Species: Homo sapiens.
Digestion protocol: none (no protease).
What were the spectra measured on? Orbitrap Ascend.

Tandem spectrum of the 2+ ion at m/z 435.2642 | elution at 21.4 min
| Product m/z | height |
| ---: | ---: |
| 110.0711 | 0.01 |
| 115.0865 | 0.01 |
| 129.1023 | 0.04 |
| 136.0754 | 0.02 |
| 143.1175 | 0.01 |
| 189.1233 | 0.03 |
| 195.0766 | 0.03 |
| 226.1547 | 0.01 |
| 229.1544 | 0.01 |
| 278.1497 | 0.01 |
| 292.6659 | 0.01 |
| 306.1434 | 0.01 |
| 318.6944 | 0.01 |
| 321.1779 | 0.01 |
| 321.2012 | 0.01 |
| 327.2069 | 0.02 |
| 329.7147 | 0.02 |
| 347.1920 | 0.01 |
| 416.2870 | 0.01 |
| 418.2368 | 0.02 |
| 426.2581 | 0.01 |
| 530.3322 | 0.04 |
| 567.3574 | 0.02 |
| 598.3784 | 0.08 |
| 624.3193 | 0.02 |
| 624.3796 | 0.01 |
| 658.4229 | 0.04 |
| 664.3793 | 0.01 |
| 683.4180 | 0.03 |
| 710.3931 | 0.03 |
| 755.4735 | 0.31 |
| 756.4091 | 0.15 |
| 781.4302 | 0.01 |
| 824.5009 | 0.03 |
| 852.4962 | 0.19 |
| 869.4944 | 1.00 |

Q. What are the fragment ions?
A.
189.12,y2 +GL
416.29,y4 +KV
530.33,y5 +N
658.42,y6 +K
329.71,y6 2+
755.47,y7 +P
321.20,y6-NH3 2+
195.08,b2-NH3
664.38,b6-NH3
426.26,prec-H2O 2+
567.36,internal PKNKV
624.38,internal PKNKVG

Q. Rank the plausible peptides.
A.
1. NPKNKVGL, probability 99%

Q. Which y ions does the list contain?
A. y2, y4, y5, y6 and y7.

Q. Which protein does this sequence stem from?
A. Probable phospholipid-transporting ATPase IIB (ATP9B, O43861), residues 365 to 372.